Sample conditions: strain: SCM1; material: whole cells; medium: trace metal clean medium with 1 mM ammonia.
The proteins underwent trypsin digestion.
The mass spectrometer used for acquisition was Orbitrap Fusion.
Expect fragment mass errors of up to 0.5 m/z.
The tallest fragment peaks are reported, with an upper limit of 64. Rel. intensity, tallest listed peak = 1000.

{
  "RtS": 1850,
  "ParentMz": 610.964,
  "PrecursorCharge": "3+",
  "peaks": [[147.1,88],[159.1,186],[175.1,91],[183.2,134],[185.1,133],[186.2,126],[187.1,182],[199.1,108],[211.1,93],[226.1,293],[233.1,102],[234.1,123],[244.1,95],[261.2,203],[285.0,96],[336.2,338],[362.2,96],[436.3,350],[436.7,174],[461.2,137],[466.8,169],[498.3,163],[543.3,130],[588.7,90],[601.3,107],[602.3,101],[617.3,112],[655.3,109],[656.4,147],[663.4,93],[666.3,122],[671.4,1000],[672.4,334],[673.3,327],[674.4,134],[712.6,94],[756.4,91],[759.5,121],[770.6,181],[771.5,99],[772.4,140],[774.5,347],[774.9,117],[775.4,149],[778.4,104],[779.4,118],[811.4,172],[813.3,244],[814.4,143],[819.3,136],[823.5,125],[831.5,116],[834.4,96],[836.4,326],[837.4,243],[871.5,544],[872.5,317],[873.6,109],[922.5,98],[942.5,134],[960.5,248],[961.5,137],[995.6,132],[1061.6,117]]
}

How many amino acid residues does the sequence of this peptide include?
16 residues long.

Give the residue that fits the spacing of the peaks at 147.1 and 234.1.
The observed gap, 87.0, agrees with the residue mass of serine (S), 87.0.

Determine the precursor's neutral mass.
By the relation M = (m/z − 1.00728) × 3, M is 1829.870 Da.

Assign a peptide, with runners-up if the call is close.
MSGHTIEGFPYITYSK, high

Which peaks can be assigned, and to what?
- y1, 147.1
- y2, 234.1
- y7²⁺, 436.3
- y4, 498.3
- b7, 756.4
- y6, 774.5
- y13²⁺, 778.4
- b8, 813.3
- b8 isotope, 814.4
- y7, 871.5
- y7 isotope, 872.5
- b9-H2O, 942.5
- b9, 960.5
- b9 isotope, 961.5

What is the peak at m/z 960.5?
m/z 960.5 is labelled b9, which refers to the first 9 residues (MSGHTIEGF), charge 1+.

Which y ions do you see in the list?
y1, y2, y4, y6, y7 and y13.

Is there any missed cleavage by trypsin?
No missed sites.

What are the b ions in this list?
b7, b8 and b9.